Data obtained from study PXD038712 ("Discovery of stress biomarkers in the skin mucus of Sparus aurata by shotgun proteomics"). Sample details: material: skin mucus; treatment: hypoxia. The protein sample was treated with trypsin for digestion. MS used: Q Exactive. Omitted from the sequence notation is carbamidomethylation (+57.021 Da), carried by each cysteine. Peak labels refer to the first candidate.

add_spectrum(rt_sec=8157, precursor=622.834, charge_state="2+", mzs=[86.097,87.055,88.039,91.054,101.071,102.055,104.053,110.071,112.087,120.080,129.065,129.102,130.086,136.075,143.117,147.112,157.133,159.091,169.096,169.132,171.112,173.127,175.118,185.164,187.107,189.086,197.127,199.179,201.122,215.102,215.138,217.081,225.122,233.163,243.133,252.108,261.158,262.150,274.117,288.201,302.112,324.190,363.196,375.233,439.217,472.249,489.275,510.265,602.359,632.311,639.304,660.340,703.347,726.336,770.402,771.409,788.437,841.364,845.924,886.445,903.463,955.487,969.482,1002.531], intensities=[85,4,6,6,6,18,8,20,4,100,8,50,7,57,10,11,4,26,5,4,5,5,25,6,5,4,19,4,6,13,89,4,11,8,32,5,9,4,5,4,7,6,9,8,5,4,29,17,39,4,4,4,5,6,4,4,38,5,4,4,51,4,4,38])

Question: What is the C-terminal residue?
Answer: R, arginine.

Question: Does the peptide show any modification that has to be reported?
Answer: None.

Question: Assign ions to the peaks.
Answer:
L/I immonium 86.097
N immonium 87.055
D immonium 88.039
a1 102.055
R-NH3 immonium 112.087
W immonium 159.091
int. SI-CO 173.127
y1 175.118
int. VD-CO 187.107
int. SI 201.122
int. VD 215.102
a2 215.138
b2-H2O 225.122
b2 243.133
int. DW-CO 274.117
y2 288.201
int. DW 302.112
b3-H2O 324.190
y3 375.233
b4-H2O 439.217
y4-NH3 472.249
y4 489.275
y5 602.359
y6-NH3 771.409
y6 788.437
y7 903.463
y8 1002.531

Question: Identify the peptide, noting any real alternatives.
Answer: EIVDWLNSIR
Probability correct: 0.99

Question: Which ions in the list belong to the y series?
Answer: y1, y2, y3, y4, y5, y6, y7 and y8.

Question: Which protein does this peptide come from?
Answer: ArfGAP with dual PH domains 1 (zgc:92360, A0A671U9X5), residues 224 to 233.